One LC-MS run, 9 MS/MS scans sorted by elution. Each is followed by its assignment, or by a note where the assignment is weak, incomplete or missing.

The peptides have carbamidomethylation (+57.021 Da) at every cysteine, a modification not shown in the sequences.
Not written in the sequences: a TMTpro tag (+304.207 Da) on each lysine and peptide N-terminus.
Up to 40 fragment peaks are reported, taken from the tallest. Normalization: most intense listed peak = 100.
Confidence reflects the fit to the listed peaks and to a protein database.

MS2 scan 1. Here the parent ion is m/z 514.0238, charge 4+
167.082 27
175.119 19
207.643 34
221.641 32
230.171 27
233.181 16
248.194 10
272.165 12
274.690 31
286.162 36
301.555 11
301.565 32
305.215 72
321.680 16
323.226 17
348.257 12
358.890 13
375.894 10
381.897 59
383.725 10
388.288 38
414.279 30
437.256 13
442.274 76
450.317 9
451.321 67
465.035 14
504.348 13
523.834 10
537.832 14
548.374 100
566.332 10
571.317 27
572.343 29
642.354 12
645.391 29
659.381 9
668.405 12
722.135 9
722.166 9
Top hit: HEAKS(ph)PS(ph)PK
Estimated probability: 0.99
Assignments:
167.082 27 unknown
175.119 19 unknown
207.643 34 unknown
221.641 32 b1²⁺
230.171 27 unknown
233.181 16 unknown
248.194 10 unknown
272.165 12 unknown
274.690 31 y2²⁺
286.162 36 b2²⁺
301.555 11 unknown
301.565 32 unknown
305.215 72 intact tag
321.680 16 b3²⁺
323.226 17 unknown
348.257 12 unknown
358.890 13 b4³⁺
375.894 10 unknown
381.897 59 unknown
383.725 10 unknown
388.288 38 unknown
414.279 30 a1
437.256 13 unknown
442.274 76 b1
450.317 9 unknown
451.321 67 y1
465.035 14 unknown
504.348 13 internal-AK
523.834 10 unknown
537.832 14 b4²⁺
548.374 100 y2
566.332 10 unknown
571.317 27 b2
572.343 29 b5-H3PO4²⁺
642.354 12 b3
645.391 29 unknown
659.381 9 unknown
668.405 12 unknown
722.135 9 unknown
722.166 9 unknown

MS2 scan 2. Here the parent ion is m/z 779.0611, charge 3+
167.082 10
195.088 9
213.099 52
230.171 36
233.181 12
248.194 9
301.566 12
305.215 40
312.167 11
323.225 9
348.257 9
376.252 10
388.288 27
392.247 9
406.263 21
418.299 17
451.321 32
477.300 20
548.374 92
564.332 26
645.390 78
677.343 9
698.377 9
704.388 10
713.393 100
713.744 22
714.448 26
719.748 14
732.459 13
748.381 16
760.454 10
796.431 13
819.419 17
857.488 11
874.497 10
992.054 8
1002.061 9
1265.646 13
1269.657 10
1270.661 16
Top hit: TASPVNSPARGT(ph)PS(ph)PK
Estimated probability: 0.50
Alternative assignments: TASPVNS(ph)PARGTPS(ph)PK (0.35); TASPVNS(ph)PARGT(ph)PSPK (0.10)
The fragments leave the site open.
Assignments under the best match:
167.082 10 unknown
195.088 9 unknown
213.099 52 unknown
230.171 36 unknown
233.181 12 unknown
248.194 9 unknown
301.566 12 unknown
305.215 40 intact tag
312.167 11 unknown
323.225 9 unknown
348.257 9 unknown
376.252 10 unknown
388.288 27 unknown
392.247 9 unknown
406.263 21 b1
418.299 17 unknown
451.321 32 y1
477.300 20 b2
548.374 92 y2
564.332 26 b3
645.390 78 unknown
677.343 9 unknown
698.377 9 unknown
704.388 10 unknown
713.393 100 b12-H3PO4²⁺
713.744 22 unknown
714.448 26 y4-H3PO4
719.748 14 unknown
732.459 13 a5
748.381 16 unknown
760.454 10 b5
796.431 13 unknown
819.419 17 unknown
857.488 11 unknown
874.497 10 b6
992.054 8 unknown
1002.061 9 unknown
1265.646 13 unknown
1269.657 10 unknown
1270.661 16 unknown

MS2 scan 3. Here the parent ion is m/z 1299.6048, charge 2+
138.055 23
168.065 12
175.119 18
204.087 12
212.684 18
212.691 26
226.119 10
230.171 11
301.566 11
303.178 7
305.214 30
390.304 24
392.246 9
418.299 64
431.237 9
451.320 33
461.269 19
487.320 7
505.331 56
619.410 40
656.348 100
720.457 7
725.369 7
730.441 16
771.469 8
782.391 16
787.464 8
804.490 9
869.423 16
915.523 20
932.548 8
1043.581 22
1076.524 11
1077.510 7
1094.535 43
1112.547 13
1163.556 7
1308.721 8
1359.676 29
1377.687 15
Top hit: LSPQGQQPVS(ph)PQSGS(ph)PQQQR
Estimated probability: 0.99
Assignments:
138.055 23 unknown
168.065 12 unknown
175.119 18 y1
204.087 12 unknown
212.684 18 unknown
212.691 26 unknown
226.119 10 internal-PQ
230.171 11 unknown
301.566 11 unknown
303.178 7 y2
305.214 30 intact tag
390.304 24 a1
392.246 9 unknown
418.299 64 b1
431.237 9 y3
451.320 33 unknown
461.269 19 unknown
487.320 7 b2-H2O
505.331 56 b2
619.410 40 unknown
656.348 100 y5
720.457 7 unknown
725.369 7 y6-H3PO4
730.441 16 b4
771.469 8 unknown
782.391 16 y7-H3PO4
787.464 8 b5
804.490 9 unknown
869.423 16 y8-H3PO4
915.523 20 b6
932.548 8 unknown
1043.581 22 b7
1076.524 11 unknown
1077.510 7 unknown
1094.535 43 y10-H3PO4
1112.547 13 unknown
1163.556 7 unknown
1308.721 8 b10-H3PO4
1359.676 29 unknown
1377.687 15 unknown

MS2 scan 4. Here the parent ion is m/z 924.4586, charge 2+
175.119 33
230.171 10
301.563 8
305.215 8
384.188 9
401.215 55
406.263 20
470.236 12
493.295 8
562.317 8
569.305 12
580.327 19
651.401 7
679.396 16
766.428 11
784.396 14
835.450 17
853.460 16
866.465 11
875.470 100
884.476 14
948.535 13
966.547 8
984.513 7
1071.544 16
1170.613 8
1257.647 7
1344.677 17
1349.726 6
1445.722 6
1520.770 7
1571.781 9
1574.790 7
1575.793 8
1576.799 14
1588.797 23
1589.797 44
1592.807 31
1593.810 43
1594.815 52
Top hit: TSSVSSISQVS(ph)PER
Estimated probability: 0.99
Assignments:
175.119 33 y1
230.171 10 unknown
301.563 8 unknown
305.215 8 intact tag
384.188 9 y3-NH3
401.215 55 y3
406.263 20 b1
470.236 12 y4-H3PO4
493.295 8 b2
562.317 8 b3-H2O
569.305 12 y5-H3PO4
580.327 19 b3
651.401 7 a4
679.396 16 b4
766.428 11 b5
784.396 14 y7-H3PO4
835.450 17 b6-H2O
853.460 16 b6
866.465 11 unknown
875.470 100 prec-H3PO4²⁺
884.476 14 unknown
948.535 13 b7-H2O
966.547 8 b7
984.513 7 y9-H3PO4
1071.544 16 y10-H3PO4
1170.613 8 y11-H3PO4
1257.647 7 y12-H3PO4
1344.677 17 y13-H3PO4
1349.726 6 b11-H3PO4
1445.722 6 unknown
1520.770 7 unknown
1571.781 9 unknown
1574.790 7 unknown
1575.793 8 unknown
1576.799 14 unknown
1588.797 23 unknown
1589.797 44 unknown
1592.807 31 unknown
1593.810 43 unknown
1594.815 52 unknown

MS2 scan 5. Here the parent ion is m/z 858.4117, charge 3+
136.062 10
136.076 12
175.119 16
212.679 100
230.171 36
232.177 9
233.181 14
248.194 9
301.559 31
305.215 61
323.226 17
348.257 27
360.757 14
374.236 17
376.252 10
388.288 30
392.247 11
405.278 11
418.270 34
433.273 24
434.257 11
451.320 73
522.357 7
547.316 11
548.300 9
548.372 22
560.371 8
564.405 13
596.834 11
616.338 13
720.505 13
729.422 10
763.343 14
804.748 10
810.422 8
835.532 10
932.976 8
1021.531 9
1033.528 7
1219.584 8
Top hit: QNS(ph)LEYM(ox)DQNDDRLK
Estimated probability: 0.98
Assignments:
136.062 10 unknown
136.076 12 imm(Y)
175.119 16 unknown
212.679 100 unknown
230.171 36 unknown
232.177 9 unknown
233.181 14 unknown
248.194 9 unknown
301.559 31 unknown
305.215 61 intact tag
323.226 17 unknown
348.257 27 unknown
360.757 14 y3²⁺
374.236 17 unknown
376.252 10 unknown
388.288 30 unknown
392.247 11 unknown
405.278 11 a1
418.270 34 y4²⁺
433.273 24 b1
434.257 11 unknown
451.320 73 y1
522.357 7 unknown
547.316 11 b2
548.300 9 unknown
548.372 22 unknown
560.371 8 unknown
564.405 13 y2
596.834 11 y7²⁺
616.338 13 b3-H3PO4
720.505 13 y3
729.422 10 b4-H3PO4
763.343 14 unknown
804.748 10 unknown
810.422 8 unknown
835.532 10 y4
932.976 8 unknown
1021.531 9 b6-H3PO4
1033.528 7 unknown
1219.584 8 unknown

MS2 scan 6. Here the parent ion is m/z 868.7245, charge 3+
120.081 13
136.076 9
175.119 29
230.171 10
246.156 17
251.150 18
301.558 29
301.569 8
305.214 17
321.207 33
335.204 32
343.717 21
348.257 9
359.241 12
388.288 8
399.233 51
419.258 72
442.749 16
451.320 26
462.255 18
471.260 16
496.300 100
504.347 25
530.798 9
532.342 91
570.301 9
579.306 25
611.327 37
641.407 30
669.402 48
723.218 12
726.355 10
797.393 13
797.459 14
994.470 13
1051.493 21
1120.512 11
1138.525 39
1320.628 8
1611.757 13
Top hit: NLHQSGFS(ph)LSGS(ph)QADDHIAR
Estimated probability: 0.90
Alternative assignments: NLHQS(ph)GFSLSGS(ph)QADDHIAR (0.05)
The fragments leave the site open.
Assignments under the best match:
120.081 13 imm(F)
136.076 9 unknown
175.119 29 y1
230.171 10 unknown
246.156 17 y2
251.150 18 internal-LH
301.558 29 unknown
301.569 8 unknown
305.214 17 intact tag
321.207 33 unknown
335.204 32 b3²⁺
343.717 21 unknown
348.257 9 unknown
359.241 12 y3
388.288 8 unknown
399.233 51 b4²⁺
419.258 72 b1
442.749 16 b5²⁺
451.320 26 unknown
462.255 18 b6-H2O²⁺
471.260 16 b6²⁺
496.300 100 y4
504.347 25 a2
530.798 9 unknown
532.342 91 b2
570.301 9 unknown
579.306 25 b8-H3PO4²⁺
611.327 37 y5
641.407 30 a3
669.402 48 b3
723.218 12 unknown
726.355 10 y6
797.393 13 y7
797.459 14 b4
994.470 13 y9-H3PO4
1051.493 21 y10-H3PO4
1120.512 11 unknown
1138.525 39 y11-H3PO4
1320.628 8 unknown
1611.757 13 unknown

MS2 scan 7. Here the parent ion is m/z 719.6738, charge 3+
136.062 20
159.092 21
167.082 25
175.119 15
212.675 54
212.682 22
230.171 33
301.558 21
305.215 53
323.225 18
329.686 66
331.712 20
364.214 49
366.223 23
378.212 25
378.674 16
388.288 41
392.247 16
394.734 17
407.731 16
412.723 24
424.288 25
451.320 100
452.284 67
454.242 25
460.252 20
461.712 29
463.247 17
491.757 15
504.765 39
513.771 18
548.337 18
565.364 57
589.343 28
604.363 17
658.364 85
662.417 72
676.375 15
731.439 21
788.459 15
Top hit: FHS(ph)PSTTWS(ph)PNK
Estimated probability: 0.90
Assignments:
136.062 20 unknown
159.092 21 imm(W)
167.082 25 unknown
175.119 15 unknown
212.675 54 unknown
212.682 22 unknown
230.171 33 unknown
301.558 21 unknown
305.215 53 intact tag
323.225 18 unknown
329.686 66 b3-H3PO4²⁺
331.712 20 y3²⁺
364.214 49 unknown
366.223 23 y4-H3PO4²⁺
378.212 25 b4-H3PO4²⁺
378.674 16 b3²⁺
388.288 41 unknown
392.247 16 unknown
394.734 17 unknown
407.731 16 unknown
412.723 24 unknown
424.288 25 a1
451.320 100 y1
452.284 67 b1
454.242 25 unknown
460.252 20 unknown
461.712 29 b5-H2O²⁺
463.247 17 unknown
491.757 15 unknown
504.765 39 unknown
513.771 18 unknown
548.337 18 y2-NH3
565.364 57 y2
589.343 28 b2
604.363 17 unknown
658.364 85 b3-H3PO4
662.417 72 y3
676.375 15 unknown
731.439 21 y4-H3PO4
788.459 15 unknown

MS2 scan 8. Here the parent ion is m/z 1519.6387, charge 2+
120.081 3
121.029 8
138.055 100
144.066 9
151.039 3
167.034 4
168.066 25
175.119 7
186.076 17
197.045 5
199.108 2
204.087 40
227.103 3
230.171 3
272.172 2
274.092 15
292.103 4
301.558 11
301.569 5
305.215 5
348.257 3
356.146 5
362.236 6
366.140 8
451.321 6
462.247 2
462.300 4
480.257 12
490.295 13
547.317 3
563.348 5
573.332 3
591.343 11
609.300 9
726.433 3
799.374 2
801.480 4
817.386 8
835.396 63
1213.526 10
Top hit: GQTPLT(ph)EGSEDLDGHS(ph)DPEESFAR
Estimated probability: 0.55
Alternative assignments: GQTPLTEGS(ph)EDLDGHS(ph)DPEESFAR (0.30)
The fragments leave the site open.
Assignments under the best match:
120.081 3 imm(F)
121.029 8 unknown
138.055 100 unknown
144.066 9 unknown
151.039 3 unknown
167.034 4 unknown
168.066 25 unknown
175.119 7 y1
186.076 17 unknown
197.045 5 unknown
199.108 2 unknown
204.087 40 unknown
227.103 3 unknown
230.171 3 unknown
272.172 2 unknown
274.092 15 unknown
292.103 4 unknown
301.558 11 unknown
301.569 5 unknown
305.215 5 intact tag
348.257 3 unknown
356.146 5 internal-PEE
362.236 6 b1
366.140 8 unknown
451.321 6 unknown
462.247 2 y4-H2O
462.300 4 a2
480.257 12 y4
490.295 13 b2
547.317 3 unknown
563.348 5 a3
573.332 3 b3-H2O
591.343 11 b3
609.300 9 y5
726.433 3 unknown
799.374 2 unknown
801.480 4 b5
817.386 8 y7-H2O
835.396 63 y7
1213.526 10 y11-H3PO4

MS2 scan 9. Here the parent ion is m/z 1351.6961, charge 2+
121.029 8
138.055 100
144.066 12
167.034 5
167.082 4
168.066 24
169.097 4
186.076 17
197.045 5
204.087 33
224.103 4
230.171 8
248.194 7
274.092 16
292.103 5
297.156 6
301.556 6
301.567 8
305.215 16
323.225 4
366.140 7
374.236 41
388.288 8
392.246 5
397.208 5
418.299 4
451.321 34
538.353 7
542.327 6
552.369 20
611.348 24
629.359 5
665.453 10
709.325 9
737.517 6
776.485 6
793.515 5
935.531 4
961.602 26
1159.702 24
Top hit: S(ph)PAS(ph)PLNNQGIPTPAQLTK
Estimated probability: 0.80
Alternative assignments: S(ph)PASPLNNQGIPT(ph)PAQLTK (0.10)
The fragments leave the site open.
Assignments under the best match:
121.029 8 unknown
138.055 100 unknown
144.066 12 unknown
167.034 5 unknown
167.082 4 unknown
168.066 24 unknown
169.097 4 unknown
186.076 17 unknown
197.045 5 unknown
204.087 33 unknown
224.103 4 unknown
230.171 8 unknown
248.194 7 unknown
274.092 16 unknown
292.103 5 unknown
297.156 6 internal-PAQ
301.556 6 unknown
301.567 8 unknown
305.215 16 intact tag
323.225 4 unknown
366.140 7 unknown
374.236 41 unknown
388.288 8 unknown
392.246 5 unknown
397.208 5 unknown
418.299 4 unknown
451.321 34 y1
538.353 7 unknown
542.327 6 b3-H3PO4
552.369 20 y2
611.348 24 unknown
629.359 5 unknown
665.453 10 y3
709.325 9 b4-H3PO4
737.517 6 unknown
776.485 6 y4-NH3
793.515 5 y4
935.531 4 unknown
961.602 26 y6
1159.702 24 y8

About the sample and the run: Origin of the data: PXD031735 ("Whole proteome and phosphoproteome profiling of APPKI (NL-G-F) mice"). The origin of the sample is Mus musculus. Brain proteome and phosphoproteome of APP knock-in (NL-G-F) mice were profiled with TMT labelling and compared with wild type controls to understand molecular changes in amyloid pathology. The protease here was trypsin. Acquired on Q Exactive HF with HCD.